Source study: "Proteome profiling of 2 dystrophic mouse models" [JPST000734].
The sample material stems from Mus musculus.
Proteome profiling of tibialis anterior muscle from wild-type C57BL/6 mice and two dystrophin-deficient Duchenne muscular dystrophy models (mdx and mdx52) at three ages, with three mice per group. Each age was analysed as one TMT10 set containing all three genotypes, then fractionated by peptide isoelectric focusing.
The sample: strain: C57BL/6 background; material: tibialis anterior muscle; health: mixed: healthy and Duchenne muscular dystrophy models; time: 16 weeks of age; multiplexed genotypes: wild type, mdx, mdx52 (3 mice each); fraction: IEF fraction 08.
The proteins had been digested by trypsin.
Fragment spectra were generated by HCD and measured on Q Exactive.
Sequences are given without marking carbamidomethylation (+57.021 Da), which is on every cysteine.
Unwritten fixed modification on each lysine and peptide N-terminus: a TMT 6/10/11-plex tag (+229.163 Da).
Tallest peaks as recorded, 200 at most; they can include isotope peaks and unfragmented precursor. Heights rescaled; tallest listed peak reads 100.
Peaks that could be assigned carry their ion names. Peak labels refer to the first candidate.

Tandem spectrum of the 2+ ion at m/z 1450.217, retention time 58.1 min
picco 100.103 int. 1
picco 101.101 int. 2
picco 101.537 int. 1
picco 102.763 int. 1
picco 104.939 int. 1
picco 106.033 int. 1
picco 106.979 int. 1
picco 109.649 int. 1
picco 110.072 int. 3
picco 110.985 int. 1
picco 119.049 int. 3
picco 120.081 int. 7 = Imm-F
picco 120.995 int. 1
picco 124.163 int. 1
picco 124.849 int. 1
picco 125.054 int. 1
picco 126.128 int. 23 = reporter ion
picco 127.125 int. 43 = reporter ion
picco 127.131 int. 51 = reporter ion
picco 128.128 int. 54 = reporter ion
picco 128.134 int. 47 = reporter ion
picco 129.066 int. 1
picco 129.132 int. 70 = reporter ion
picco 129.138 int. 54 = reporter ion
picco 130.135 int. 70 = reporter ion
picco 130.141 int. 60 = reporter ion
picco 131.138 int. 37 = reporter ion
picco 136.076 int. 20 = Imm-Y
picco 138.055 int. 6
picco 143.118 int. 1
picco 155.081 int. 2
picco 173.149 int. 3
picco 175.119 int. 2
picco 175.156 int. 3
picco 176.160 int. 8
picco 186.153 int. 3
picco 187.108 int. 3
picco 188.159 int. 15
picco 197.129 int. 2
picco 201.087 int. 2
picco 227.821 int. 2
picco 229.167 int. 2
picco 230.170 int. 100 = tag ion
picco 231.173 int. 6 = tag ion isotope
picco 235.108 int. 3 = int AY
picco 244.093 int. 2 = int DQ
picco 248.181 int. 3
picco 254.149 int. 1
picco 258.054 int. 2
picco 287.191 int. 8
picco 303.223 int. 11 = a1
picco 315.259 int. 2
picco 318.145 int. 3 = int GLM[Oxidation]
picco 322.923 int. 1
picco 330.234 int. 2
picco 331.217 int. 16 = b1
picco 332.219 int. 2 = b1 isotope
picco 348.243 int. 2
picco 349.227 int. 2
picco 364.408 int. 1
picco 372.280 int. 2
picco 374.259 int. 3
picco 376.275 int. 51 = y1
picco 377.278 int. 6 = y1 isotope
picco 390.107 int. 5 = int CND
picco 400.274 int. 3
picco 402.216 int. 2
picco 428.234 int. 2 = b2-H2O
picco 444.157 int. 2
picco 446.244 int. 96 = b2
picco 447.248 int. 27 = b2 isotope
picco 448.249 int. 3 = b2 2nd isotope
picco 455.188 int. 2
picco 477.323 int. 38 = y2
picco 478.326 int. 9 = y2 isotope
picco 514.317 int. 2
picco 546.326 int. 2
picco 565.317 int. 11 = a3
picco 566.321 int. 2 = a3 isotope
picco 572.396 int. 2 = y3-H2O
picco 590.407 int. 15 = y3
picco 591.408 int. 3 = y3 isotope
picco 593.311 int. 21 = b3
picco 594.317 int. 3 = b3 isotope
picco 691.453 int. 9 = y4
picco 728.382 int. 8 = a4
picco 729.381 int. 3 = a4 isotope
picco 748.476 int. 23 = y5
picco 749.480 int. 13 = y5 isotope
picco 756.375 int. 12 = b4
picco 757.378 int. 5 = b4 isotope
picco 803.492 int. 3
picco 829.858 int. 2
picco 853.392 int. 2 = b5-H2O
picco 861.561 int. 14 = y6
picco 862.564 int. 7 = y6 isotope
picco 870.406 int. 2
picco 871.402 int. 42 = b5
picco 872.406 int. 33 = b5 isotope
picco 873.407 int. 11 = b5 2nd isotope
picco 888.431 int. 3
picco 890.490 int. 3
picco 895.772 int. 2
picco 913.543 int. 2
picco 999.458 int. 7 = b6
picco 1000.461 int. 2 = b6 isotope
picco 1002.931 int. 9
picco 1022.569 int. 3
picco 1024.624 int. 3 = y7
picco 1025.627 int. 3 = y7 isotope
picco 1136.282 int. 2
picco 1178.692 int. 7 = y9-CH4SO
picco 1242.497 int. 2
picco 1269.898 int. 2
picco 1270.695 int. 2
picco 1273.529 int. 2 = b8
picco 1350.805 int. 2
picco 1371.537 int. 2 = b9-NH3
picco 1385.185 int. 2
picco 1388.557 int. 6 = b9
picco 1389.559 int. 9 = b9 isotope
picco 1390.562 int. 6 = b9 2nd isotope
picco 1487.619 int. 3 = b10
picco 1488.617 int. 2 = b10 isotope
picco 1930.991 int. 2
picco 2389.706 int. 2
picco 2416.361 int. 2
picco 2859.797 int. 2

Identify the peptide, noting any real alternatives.
TDFYDQCNDVGLM[Oxidation]AYLGTITK
Reliability: confident, 99%
Other contenders: none

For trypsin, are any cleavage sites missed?
Zero missed sites.

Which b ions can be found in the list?
b1, b2, b3, b4, b5, b6, b8, b9 and b10.

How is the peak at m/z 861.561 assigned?
m/z 861.561 is due to y6, that is, the last 6 residues (LGTITK), charge 1+.

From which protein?
COP9 signalosome complex subunit 6 (Cops6, O88545), residues 274 to 294.